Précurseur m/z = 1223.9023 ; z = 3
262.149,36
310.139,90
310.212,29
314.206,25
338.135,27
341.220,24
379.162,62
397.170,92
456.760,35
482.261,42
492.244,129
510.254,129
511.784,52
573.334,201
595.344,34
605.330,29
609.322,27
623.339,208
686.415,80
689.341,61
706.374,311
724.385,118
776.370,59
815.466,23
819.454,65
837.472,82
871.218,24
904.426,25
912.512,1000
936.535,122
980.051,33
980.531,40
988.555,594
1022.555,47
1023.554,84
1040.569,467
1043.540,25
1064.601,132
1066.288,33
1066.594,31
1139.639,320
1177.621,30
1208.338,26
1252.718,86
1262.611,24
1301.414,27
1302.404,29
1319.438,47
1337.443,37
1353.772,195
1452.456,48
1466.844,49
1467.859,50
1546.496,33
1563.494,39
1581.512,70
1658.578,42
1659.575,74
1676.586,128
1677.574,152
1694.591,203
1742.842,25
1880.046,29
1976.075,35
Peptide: no peptide assigned
Observed mass: 3668.685 Da

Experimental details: Sample species: Homo sapiens. Spectra from Q Exactive.